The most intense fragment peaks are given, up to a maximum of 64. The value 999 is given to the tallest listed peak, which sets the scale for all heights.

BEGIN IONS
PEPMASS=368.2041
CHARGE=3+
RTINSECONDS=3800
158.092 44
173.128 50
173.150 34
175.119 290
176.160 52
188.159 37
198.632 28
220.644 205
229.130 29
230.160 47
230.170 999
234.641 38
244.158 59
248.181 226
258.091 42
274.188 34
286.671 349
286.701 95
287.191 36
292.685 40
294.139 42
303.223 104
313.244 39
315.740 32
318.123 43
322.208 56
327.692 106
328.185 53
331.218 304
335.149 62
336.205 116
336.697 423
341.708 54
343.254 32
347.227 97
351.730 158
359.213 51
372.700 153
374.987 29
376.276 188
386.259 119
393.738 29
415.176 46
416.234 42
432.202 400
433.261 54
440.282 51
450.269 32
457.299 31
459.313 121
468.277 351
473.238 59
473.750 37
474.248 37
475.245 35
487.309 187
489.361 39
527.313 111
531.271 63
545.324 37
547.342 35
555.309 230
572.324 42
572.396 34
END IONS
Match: [+229.1629]-EGRVPC[+57.0215]R (99%)
Modified residues: a TMT 6/10/11-plex tag on the N-terminus and carbamidomethylation on C6
Formula: C42[13C]4H80N15[15N]O13S
Calculated mass: 1101.5916 Da
Intensity explained: 46%
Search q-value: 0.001
Taxon: Homo sapiens
Neutral mass: 1101.590 Da
Explained peaks:
intact tag: 230.170
y3+: 432.202
b3++: 286.671
a1+: 331.218
y1+: 175.119
b3-NH3+: 555.309
y6++: 372.700
b4++: 336.205
b4-NH3++: 327.692
y4+: 531.271
y2+: 335.149
b1+: 359.213
y3-NH3+: 415.176
y1-NH3+: 158.092
y2-NH3+: 318.123
b2+: 416.234

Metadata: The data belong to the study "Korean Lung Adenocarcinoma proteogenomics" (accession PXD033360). The specimen is from Homo sapiens. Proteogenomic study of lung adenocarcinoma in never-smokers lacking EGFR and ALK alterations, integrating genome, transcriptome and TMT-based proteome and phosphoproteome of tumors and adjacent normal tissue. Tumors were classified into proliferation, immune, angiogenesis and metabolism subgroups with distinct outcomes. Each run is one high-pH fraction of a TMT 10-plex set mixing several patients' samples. Sample conditions: material: lung tissue; clinical group: never-smoker lung adenocarcinoma without EGFR or ALK alteration; extract: tryptic peptides, high-pH reversed-phase fraction, global proteome; fraction: 16. Cleaved with trypsin. Instrument: Q Exactive, HCD.